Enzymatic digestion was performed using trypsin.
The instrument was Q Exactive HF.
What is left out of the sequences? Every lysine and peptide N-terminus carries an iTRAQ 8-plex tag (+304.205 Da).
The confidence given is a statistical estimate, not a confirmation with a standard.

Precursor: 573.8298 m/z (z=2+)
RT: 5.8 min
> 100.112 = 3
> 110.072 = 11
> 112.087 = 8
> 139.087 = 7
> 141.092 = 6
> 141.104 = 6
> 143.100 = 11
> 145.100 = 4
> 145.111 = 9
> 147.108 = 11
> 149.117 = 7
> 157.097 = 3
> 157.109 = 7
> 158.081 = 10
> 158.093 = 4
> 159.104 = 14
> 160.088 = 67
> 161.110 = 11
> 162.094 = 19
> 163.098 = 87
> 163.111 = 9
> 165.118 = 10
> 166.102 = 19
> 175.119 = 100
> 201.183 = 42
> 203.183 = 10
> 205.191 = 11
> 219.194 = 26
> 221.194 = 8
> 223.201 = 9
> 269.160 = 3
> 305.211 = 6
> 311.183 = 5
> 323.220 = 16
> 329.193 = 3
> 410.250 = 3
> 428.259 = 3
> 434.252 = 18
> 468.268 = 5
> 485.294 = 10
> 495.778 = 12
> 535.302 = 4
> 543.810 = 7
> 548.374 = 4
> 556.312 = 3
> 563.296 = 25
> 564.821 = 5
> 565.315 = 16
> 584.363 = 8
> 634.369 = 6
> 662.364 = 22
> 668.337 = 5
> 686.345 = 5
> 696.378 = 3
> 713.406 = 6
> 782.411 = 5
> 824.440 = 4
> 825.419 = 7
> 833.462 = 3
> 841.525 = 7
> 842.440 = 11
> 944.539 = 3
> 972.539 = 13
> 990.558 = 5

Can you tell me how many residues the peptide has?
It contains 7 residues.

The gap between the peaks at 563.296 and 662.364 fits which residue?
The difference is 99.068, which corresponds to valine (V), residue mass 99.068.

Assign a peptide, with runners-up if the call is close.
EEVPGRR [95%]

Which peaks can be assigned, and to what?
immonium R-NH3 112.087
y1-H2O 157.109
y1-NH3 158.093
y1 175.119
intact tag 305.211
int. PGR 311.183
int. VPGR 410.250
b1 434.252
y4-NH3 468.268
y4 485.294
a2 535.302
b2 563.296
precursor-H2O++ 564.821
precursor-NH3++ 565.315
y5 584.363
a3 634.369
b3 662.364
y6-NH3 696.378
y6 713.406
a6 944.539
b6 972.539

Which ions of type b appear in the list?
b1, b2, b3 and b6.

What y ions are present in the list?
y1, y4, y5 and y6.

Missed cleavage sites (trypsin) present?
Number missed: 1, directly after R6.

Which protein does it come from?
Vacuolar proton pump subunit B (A0A3Q1FJP8), residues 306 to 312 (not unique: other genes encoding it, 2).